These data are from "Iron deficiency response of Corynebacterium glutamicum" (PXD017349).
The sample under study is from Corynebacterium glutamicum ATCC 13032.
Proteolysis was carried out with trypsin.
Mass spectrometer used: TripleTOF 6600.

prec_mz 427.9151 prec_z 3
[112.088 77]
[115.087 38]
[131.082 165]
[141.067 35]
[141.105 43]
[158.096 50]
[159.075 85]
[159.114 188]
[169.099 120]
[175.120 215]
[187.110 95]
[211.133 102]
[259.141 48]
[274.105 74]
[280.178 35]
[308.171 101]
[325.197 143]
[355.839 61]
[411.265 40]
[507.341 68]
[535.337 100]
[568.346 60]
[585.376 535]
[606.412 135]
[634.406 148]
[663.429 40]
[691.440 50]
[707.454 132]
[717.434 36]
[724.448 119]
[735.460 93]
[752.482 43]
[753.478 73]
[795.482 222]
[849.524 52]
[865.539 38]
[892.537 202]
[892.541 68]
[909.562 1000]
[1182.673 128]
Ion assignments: 175.120 (y1 +R), 585.376 (y5), 909.562 (y8 +PAR), 1182.673 (y11 +SAD), 187.110 (b2 +VS), 158.096 (y1-NH3), 259.141 (y2-NH3), 568.346 (y5-NH3), 724.448 (y6-NH3), 795.482 (y7-NH3), 892.537 (y8-NH3), 169.099 (b2-H2O), 159.114 (a2), 274.105 (int(SAD)), 411.265 (int(PLVT)), 535.337 (int(PARPL)), 634.406 (int(PARPLV)), 112.088 (immonium R-NH3)
Best hit: VSADPARPLVTR
Probability: 90%
Also possible: -
Modified residues: none | Elemental formula: C55H96N18O17 | Theoretical neutral mass: 1280.7201 Da | Cleavages seen: 5 of 11 | Taxon: Corynebacterium glutamicum | Precursor neutral mass: 1280.723 Da | Order taken from the database: A3-D4, P5-R7, P8-T11